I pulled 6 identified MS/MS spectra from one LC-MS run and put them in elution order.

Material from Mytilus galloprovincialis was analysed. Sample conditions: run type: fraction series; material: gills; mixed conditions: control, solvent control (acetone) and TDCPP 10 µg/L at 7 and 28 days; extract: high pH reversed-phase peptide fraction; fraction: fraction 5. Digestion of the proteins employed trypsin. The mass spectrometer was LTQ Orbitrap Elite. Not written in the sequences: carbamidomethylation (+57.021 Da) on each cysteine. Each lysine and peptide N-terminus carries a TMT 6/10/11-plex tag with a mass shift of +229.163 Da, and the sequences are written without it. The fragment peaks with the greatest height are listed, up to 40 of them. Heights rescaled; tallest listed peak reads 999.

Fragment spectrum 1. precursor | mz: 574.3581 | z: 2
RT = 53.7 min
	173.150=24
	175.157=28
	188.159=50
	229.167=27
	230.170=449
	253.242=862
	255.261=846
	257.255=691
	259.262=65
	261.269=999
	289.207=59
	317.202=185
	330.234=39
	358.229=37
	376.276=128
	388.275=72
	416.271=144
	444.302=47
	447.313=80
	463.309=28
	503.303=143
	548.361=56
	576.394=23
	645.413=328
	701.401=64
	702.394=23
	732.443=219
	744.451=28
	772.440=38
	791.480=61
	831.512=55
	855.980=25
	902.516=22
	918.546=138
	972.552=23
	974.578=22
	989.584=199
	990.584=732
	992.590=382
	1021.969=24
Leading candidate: SVSPTAK, probability 99%
Modified residues: only the fixed ones
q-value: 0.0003
Precursor neutral mass: 1146.702 Da
Fragment matches:
ion	m/z
tag ion	230.170
a1	289.207
b1	317.202
y1	376.276
a2	388.275
b2	416.271
y2	447.313
b3	503.303
y3	548.361
y4	645.413
b5	701.401
y5	732.443
a6	744.451
b6	772.440
y6	831.512

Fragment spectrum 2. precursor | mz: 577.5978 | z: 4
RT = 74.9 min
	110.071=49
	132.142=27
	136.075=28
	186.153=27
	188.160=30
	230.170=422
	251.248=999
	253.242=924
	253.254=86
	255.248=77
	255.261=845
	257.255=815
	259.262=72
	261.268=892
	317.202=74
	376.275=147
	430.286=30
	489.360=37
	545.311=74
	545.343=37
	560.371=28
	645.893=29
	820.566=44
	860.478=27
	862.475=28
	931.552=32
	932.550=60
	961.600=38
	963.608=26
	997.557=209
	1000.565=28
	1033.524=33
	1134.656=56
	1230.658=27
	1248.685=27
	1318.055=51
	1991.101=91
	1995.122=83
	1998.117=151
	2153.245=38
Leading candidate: SIDKDGDGQISKK, probability 90%
Modified residues: only the fixed ones
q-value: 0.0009
Source protein: Sulfhydryl light chain (MGAL_10B003648, A0A8B6FBT9)
Protein positions: 119-131
Precursor neutral mass: 2306.362 Da
Fragment matches:
ion	m/z
tag ion	230.170
b1	317.202
y1	376.275
b2	430.286
b3	545.311
y8²⁺	645.893
y3	820.566
b5-NH3	1000.565

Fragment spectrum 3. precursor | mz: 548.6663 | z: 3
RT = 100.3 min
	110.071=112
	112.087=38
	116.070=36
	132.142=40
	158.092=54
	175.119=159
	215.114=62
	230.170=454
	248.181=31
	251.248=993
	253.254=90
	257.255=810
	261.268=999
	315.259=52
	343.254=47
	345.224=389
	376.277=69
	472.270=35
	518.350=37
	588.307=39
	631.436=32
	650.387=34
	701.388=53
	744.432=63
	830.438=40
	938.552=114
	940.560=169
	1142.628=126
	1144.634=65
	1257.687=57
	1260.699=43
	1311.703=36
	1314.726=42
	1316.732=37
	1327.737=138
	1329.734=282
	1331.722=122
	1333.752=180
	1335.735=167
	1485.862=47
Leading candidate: INKELQDLGR, probability 90%
Modified residues: only the fixed ones
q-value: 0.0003
Source protein: E2 ubiquitin-conjugating enzyme (MGAL_10B080381, A0A8B6FZB1)
Protein positions: 6-15
Precursor neutral mass: 1642.977 Da
Fragment matches:
ion	m/z
imm R-NH3	112.087
y1-NH3	158.092
y1	175.119
y2-NH3	215.114
tag ion	230.170
a1	315.259
b1	343.254
y3	345.224
y5	588.307
b7²⁺	650.387
y6	701.388
y7	830.438

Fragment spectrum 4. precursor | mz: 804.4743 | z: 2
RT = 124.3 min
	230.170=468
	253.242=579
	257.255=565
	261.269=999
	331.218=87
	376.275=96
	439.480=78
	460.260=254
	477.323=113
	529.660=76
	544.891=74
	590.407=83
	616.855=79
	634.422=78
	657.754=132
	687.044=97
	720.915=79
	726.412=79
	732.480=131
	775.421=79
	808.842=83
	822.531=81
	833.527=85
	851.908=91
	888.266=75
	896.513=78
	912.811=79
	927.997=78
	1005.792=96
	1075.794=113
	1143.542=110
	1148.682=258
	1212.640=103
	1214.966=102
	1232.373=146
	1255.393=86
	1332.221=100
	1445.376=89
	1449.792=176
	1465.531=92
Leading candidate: TEPAFTAAITK, probability 99%
Modified residues: only the fixed ones
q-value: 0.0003
Source protein: Uncharacterized protein (MGAL_10B084801, A0A8B6H9L4)
Protein positions: 70-80
Precursor neutral mass: 1606.934 Da
Fragment matches:
ion	m/z
tag ion	230.170
b1	331.218
y1	376.275
b2	460.260
y2	477.323
y3	590.407
y5	732.480
b5	775.421
y6	833.527
y9	1148.682

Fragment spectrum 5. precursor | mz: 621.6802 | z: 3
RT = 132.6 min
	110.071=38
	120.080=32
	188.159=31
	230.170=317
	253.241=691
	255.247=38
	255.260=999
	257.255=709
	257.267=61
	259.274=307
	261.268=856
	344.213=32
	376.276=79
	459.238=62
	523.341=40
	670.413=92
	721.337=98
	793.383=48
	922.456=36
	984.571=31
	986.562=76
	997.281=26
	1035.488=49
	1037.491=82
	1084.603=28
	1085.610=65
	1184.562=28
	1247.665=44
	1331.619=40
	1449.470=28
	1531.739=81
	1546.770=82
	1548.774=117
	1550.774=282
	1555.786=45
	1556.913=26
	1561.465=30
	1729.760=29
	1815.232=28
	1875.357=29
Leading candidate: NDFDKDFFK, probability 90%
Modified residues: only the fixed ones
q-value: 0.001
Precursor neutral mass: 1862.019 Da
Fragment matches:
ion	m/z
imm F	120.080
tag ion	230.170
b1	344.213
y1	376.276
b2	459.238
y2	523.341
y3	670.413
b4	721.337

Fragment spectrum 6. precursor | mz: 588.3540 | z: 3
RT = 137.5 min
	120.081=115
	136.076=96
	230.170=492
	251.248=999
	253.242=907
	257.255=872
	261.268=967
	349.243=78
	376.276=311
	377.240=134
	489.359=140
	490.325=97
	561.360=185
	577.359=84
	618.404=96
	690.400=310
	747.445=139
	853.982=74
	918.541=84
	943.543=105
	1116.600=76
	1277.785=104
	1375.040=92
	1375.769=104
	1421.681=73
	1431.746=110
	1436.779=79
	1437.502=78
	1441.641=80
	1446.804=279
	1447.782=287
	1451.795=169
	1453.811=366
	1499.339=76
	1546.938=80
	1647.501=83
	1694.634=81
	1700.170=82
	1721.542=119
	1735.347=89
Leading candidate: FLAELGREEIK, probability 99%
Modified residues: only the fixed ones
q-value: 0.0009
Source protein: Double-stranded RNA-binding protein Staufen (MGAL_10B023572, A0A8B6F9X6)
Protein positions: 713-723
Precursor neutral mass: 1762.040 Da
Fragment matches:
ion	m/z
imm F	120.081
tag ion	230.170
a1	349.243
y1	376.276
b1	377.240
y2	489.359
b2	490.325
b3	561.360
y3	618.404
b4	690.400
y4	747.445
y6-NH3	943.543